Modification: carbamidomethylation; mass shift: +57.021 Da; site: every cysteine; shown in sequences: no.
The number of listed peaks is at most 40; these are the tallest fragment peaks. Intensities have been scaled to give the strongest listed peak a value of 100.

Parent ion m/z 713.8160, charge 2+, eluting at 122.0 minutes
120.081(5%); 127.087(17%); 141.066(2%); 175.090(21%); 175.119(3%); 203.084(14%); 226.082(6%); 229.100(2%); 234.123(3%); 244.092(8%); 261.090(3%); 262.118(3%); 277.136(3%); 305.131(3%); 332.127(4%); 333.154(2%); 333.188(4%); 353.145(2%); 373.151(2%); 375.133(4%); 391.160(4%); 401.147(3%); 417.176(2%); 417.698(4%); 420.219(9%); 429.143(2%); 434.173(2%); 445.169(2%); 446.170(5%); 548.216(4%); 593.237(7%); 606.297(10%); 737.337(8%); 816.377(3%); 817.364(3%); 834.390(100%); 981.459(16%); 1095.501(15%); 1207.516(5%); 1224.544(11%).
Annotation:
m/z 120.081: imm. F
m/z 175.090: a2
m/z 175.119: y1
m/z 203.084: b2
m/z 226.082: internal-EN-18
m/z 229.100: internal-PM
m/z 234.123: internal-NF-28
m/z 244.092: internal-EN
m/z 261.090: internal-ME
m/z 262.118: internal-NF
m/z 332.127: b3
m/z 333.188: y3
m/z 373.151: internal-ENF-18
m/z 375.133: internal-MEN
m/z 391.160: internal-ENF
m/z 417.698: y7^2
m/z 420.219: y4
m/z 429.143: b4-17
m/z 446.170: b4
m/z 593.237: b5
m/z 606.297: y5
m/z 737.337: y6
m/z 816.377: y7-18
m/z 817.364: y7-17
m/z 834.390: y7
m/z 981.459: y8
m/z 1095.501: y9
m/z 1207.516: y10-17
m/z 1224.544: y10
First choice: AMENFPMWSGTR (very high)
Error: +0.4 ppm; Explained intensity: 87%; Cleavages seen: 9 of 11; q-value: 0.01; Order not shown by the fragments: A1-M2, G10-T11

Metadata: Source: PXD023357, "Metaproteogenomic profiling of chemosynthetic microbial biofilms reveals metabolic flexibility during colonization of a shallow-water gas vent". The sample: organism: microbial mat metagenome (Epsilon- and Gammaproteobacteria); material: filamentous microbial biofilm; setting: shallow-water marine gas vent, about 3 m depth; extract: total protein, Laemmli buffer and urea, in-gel trypsin digest; method: label-free nanoLC-MS/MS, C18, Q Exactive HF, data-dependent acquisition. Cleavage enzyme: trypsin.